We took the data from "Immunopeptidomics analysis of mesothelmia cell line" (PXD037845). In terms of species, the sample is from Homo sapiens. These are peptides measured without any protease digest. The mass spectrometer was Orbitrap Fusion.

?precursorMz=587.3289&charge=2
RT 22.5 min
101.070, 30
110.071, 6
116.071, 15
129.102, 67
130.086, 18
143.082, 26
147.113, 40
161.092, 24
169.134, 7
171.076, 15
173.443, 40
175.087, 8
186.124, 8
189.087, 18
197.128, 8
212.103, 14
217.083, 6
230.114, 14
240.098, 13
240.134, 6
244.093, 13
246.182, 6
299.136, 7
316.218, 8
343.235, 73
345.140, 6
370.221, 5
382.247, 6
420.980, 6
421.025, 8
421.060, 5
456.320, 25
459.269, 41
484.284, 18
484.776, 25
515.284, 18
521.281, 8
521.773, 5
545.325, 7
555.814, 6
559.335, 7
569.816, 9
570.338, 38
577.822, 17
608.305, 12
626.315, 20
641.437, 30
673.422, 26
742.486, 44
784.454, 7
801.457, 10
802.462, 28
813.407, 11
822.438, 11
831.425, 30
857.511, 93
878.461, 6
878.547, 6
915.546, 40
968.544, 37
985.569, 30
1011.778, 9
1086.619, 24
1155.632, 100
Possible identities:
* STQDTGKLPVK (very high)
Mods: none | Mass error: +2.7 ppm | Bonds covered: 9 of 10 | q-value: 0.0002 | Neutral mass: 1172.643 Da
Matched peaks:
101.070, 30 = imm. Q
110.071, 6 = n/a
116.071, 15 = n/a
129.102, 67 = y1-H2O
130.086, 18 = y1-NH3
143.082, 26 = n/a
147.113, 40 = y1
161.092, 24 = a2
169.134, 7 = internal PV-CO
171.076, 15 = b2-H2O
173.443, 40 = n/a
175.087, 8 = n/a
186.124, 8 = internal GK
189.087, 18 = b2
197.128, 8 = internal PV
212.103, 14 = internal TQ-H2O
217.083, 6 = internal DT
230.114, 14 = internal TQ
240.098, 13 = n/a
240.134, 6 = n/a
244.093, 13 = internal QD
246.182, 6 = y2
299.136, 7 = b3-H2O
316.218, 8 = n/a
343.235, 73 = y3
345.140, 6 = internal TQD
370.221, 5 = n/a
382.247, 6 = n/a
420.980, 6 = n/a
421.025, 8 = n/a
421.060, 5 = n/a
456.320, 25 = y4
459.269, 41 = n/a
484.284, 18 = y9-H2O++
484.776, 25 = y9-NH3++
515.284, 18 = n/a
521.281, 8 = n/a
521.773, 5 = n/a
545.325, 7 = n/a
555.814, 6 = n/a
559.335, 7 = n/a
569.816, 9 = n/a
570.338, 38 = n/a
577.822, 17 = n/a
608.305, 12 = n/a
626.315, 20 = n/a
641.437, 30 = y6
673.422, 26 = n/a
742.486, 44 = y7
784.454, 7 = n/a
801.457, 10 = n/a
802.462, 28 = n/a
813.407, 11 = b8-H2O
822.438, 11 = n/a
831.425, 30 = b8
857.511, 93 = y8
878.461, 6 = n/a
878.547, 6 = n/a
915.546, 40 = n/a
968.544, 37 = y9-NH3
985.569, 30 = y9
1011.778, 9 = n/a
1086.619, 24 = y10
1155.632, 100 = n/a